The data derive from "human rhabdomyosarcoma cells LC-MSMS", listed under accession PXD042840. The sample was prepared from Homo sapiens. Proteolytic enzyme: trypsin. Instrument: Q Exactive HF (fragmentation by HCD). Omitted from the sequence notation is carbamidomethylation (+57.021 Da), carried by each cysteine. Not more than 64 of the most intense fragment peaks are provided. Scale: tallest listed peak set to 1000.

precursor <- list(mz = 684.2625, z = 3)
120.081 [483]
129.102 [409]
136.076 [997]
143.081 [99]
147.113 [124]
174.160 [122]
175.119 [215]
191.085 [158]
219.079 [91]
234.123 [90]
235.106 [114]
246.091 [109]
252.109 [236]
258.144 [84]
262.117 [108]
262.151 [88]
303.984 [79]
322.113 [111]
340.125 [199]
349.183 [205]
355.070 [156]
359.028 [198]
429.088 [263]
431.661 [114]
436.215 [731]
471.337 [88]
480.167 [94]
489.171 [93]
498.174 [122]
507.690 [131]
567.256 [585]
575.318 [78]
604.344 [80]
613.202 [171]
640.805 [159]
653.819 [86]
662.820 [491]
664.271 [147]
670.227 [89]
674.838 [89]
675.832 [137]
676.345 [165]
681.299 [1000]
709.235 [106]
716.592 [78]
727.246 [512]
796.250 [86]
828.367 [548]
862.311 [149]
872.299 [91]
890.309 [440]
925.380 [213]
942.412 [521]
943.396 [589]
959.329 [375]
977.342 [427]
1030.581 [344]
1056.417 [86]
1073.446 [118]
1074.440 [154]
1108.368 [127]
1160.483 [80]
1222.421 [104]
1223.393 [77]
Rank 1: GGHMDDGGYSMNFNMSSSR via the M+1 peak (0.45) / GGHMDDGGYSMN(+0.98)FNMSSSR (0.40)
Precursor neutral mass: 2049.766 Da (M+1 peak)
Interpreted peaks, taking the likeliest candidate: {"y1": 175.12, "y2": 262.15, "y3": 349.18, "y4": 436.22, "y5": 567.26, "y6": 681.30, "y7": 828.37, "y8": 942.41, "y9": 1073.45, "y10": 1160.48, "b3": 252.11, "b5": 498.17, "b6": 613.20, "b7": 670.23, "b8": 727.25, "b9": 890.31, "b10": 977.34, "b10++": 489.17, "b12": 1222.42, "y6-NH3": 664.27, "y8-NH3": 925.38, "y9-NH3": 1056.42, "b5-H2O": 480.17, "b8-H2O": 709.24, "b9-H2O": 872.30, "b10-H2O": 959.33, "a9": 862.31, "internal SM-CO": 191.09, "internal SM": 219.08, "internal NF-CO": 234.12, "internal MN": 246.09, "internal NF": 262.12, "imm(F)": 120.08, "imm(Y)": 136.08, "y9 isotope": 1074.44}